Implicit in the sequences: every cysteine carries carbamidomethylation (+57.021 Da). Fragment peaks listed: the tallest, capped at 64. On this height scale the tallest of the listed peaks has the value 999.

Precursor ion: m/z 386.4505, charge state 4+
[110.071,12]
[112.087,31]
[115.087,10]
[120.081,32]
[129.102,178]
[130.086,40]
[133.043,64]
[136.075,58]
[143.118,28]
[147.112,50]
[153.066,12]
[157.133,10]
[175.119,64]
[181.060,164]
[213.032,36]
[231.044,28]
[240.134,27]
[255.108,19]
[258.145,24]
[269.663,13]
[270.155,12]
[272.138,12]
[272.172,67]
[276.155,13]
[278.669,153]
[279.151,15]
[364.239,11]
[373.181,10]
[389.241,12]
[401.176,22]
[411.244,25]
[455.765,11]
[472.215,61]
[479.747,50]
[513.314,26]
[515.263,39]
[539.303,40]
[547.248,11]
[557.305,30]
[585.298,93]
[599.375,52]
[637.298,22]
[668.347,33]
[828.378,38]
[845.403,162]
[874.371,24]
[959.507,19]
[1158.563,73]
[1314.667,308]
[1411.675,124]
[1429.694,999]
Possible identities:
* IDREALCEQRPR, probability 99%
Modifications: only the fixed ones
Formula: C62H107N23O21S
Monoisotopic mass: 1541.7733 Da
Intensity explained: 72%
Bonds covered: 9 of 11
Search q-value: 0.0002
Protein: Protocadherin alpha-C2 (PCDHAC2, Q9Y5I4)
Precursor neutral mass: 1541.773 Da
Residues the ladder does not order: C7-E8, Q9-R10
Interpreted peaks: 112.09: imm. R-NH3, 133.04: imm. C(cam), 175.12: y1, 270.16: y4-NH3^2, 272.17: y2, 278.67: y4^2, 401.18: internal DRE, 411.24: y3-NH3, 472.22: internal DREA, 479.75: y7^2, 515.26: y8^2, 539.30: y4-NH3, 557.31: a5, 585.30: b5, 668.35: y5-NH3, 828.38: y6-NH3, 845.40: y6, 1158.56: y9, 1314.67: y10, 1411.68: y11-H2O, 1429.69: y11

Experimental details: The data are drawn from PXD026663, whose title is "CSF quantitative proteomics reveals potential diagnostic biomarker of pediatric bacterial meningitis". Organism: Homo sapiens. Experimental condition: material: cerebrospinal fluid. Digestion of the proteins employed trypsin. The spectra were recorded on Q Exactive. Where isotope peaks gave a fragment's charge, it was converted to its singly charged m/z.